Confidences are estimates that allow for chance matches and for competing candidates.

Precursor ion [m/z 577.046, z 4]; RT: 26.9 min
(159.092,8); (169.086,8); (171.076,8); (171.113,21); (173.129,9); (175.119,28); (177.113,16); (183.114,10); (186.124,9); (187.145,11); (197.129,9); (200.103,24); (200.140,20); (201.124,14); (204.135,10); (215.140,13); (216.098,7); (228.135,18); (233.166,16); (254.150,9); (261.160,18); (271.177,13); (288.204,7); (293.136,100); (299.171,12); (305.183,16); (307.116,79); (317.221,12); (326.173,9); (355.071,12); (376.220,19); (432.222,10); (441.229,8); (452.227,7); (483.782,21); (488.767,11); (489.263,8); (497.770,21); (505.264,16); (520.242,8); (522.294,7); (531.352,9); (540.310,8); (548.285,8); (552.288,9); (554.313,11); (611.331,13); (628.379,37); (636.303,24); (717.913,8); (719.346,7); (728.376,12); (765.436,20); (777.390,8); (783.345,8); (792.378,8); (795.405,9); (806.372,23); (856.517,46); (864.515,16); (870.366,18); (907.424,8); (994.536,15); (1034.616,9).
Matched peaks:
| m/z | ion |
|---|---|
| 305.183 | y3 +SAK |
| 376.220 | y4 +A |
| 505.264 | y5 +E |
| 636.303 | y6 +M |
| 783.345 | y7 +M(ox) |
| 870.366 | y8 +S |
| 200.140 | b2 +AK |
| 552.288 | b6 |
| 441.229 | b9^2 +VET |
| 994.536 | b10 +L |
| 497.770 | b10^2 |
| 554.313 | b11^2 +I |
| 611.331 | b12^2 +N |
| 201.124 | y2-NH3 |
| 719.346 | y7-CH4SO |
| 806.372 | y8-CH4SO |
| 907.424 | y9-CH4SO |
| 183.114 | b2-NH3 |
| 432.222 | b9-H2O^2 |
| 488.767 | b10-H2O^2 |
| 489.263 | b10-NH3^2 |
| 216.098 | int(GAS) |
Possible peptides:
#1 AKGASHVETLINLTSM(ox)MEASAK | 0.95
Molecular formula: C96H165N27O34S2 | Matched intensity: 29% | Bonds covered: 12 of 21 | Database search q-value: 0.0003 | From protein: Lipoprotein (NITMOv2_4118, A0A0K2GHS3) | Location: 35-56

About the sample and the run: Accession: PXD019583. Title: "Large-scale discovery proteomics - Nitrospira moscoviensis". Sample organism: Nitrospira moscoviensis. Experimental condition: strain: M-1; genome: NZ_CP011801.1; material: cells; medium: NOB mineral salts medium with nitrite; setting: membrane bioreactor, steady state; extract: membrane protein fraction (DDM solubilised). For digestion, trypsin was used. Data were collected on Q Exactive.